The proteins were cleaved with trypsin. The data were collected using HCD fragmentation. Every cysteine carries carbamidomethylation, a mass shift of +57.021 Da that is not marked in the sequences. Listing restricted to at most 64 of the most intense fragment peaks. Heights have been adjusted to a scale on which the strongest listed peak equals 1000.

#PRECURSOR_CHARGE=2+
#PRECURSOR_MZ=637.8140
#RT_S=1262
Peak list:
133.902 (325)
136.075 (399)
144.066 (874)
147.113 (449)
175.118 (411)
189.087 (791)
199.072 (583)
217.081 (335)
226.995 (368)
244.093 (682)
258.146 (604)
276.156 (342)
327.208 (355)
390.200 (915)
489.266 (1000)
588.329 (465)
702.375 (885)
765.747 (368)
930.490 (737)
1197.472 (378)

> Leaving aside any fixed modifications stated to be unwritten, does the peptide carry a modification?
No, none to report.

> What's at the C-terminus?
Lysine, written K.

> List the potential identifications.
DTQDINVVNEK
Estimated probability: 0.99

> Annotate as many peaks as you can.
147.11 y(1) | 276.16 y(2) | 390.20 y(3) | 489.27 y(4) | 588.33 y(5) | 702.38 y(6) | 930.49 y(8) | 217.08 b(2) | 258.15 y(2)-H2O | 199.07 b(2)-H2O | 189.09 a(2) | 244.09 int. QD

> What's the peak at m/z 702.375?
It is y(6) at m/z 702.375: the last 6 residues (NVVNEK), charge 1+.

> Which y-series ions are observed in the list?
y1, y2, y3, y4, y5, y6 and y8.

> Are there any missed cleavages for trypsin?
Zero missed sites.